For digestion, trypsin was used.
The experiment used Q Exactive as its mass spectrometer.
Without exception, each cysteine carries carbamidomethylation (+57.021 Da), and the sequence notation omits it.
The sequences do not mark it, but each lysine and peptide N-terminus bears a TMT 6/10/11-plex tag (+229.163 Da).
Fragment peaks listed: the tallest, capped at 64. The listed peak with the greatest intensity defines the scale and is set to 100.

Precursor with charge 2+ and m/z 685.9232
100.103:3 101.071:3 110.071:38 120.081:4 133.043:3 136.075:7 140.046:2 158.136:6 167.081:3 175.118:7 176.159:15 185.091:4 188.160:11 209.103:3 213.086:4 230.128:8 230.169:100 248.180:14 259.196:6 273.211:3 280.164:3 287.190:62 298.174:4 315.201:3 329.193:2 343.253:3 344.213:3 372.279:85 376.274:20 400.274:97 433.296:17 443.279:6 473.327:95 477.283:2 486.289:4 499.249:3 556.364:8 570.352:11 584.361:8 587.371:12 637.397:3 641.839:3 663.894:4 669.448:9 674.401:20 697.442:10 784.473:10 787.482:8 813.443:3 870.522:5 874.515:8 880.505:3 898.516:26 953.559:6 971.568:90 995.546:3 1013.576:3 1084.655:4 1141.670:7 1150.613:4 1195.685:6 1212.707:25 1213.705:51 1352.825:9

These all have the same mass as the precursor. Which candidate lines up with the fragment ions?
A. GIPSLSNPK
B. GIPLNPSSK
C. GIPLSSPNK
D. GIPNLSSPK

Pick A, GIPSLSNPK.

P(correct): 0.99
Interpreted peaks: y1 (376.274), y2 (473.327), y3 (587.371), y4 (674.401), y5 (787.482), y6 (874.515), y7 (971.568), y7 2+ (486.289), y8 (1084.655), b1 (287.190), b2 (400.274), b4 (584.361), b5 (697.442), b6 (784.473), b7 (898.516), y4-NH3 2+ (329.193), y7-H2O (953.559), y7-H2O 2+ (477.283), b7-H2O (880.505), a1 (259.196), a2 (372.279), a4 (556.364), a5 (669.448), a7 (870.522), PS-H2O internal (167.081), PS internal (185.091), IPS-H2O internal (280.164), IPS internal (298.174), PSLSN internal (499.249), tag ion (230.169)